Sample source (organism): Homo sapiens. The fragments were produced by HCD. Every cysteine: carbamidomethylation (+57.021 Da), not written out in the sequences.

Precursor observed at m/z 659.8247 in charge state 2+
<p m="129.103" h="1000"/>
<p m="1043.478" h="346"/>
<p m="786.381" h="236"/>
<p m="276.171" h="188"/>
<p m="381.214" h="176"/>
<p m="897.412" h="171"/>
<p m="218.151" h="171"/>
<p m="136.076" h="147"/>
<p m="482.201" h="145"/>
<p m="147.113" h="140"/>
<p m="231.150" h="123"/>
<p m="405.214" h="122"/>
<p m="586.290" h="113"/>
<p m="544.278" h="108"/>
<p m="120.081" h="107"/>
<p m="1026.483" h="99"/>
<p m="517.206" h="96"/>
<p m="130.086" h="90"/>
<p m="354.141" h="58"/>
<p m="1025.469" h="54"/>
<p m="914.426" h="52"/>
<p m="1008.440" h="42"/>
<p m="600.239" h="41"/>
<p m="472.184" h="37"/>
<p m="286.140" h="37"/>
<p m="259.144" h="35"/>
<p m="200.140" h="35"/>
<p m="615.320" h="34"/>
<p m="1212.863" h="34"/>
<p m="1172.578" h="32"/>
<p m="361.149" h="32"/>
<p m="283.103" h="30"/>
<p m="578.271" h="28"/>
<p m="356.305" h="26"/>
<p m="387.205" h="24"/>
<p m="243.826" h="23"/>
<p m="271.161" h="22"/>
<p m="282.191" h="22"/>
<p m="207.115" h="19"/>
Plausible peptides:
* FKEQGNAYYAK (confidence 99%)
Modifications: none
Error: -0.4 ppm
Share of listed intensity explained: 77%
From protein: DnaJ homolog subfamily C member 7 (DNAJC7, Q99615)
Protein positions: 31-41
Taxon: Homo sapiens
Precursor neutral mass: 1317.635 Da
Order taken from the database: G5-N6
Marked peaks:
y1: 147.113
y2: 218.151
y3: 381.214
y4: 544.278
y5: 615.320
y7: 786.381
y9: 1043.478
y10(2+): 586.290
b2: 276.171
b3: 405.214
y1-H2O: 129.103
y1-NH3: 130.086
y2-H2O: 200.140
y8-NH3: 897.412
y9-H2O: 1025.469
b2-NH3: 259.144
b3-H2O: 387.205
immonium F: 120.081
immonium Y: 136.076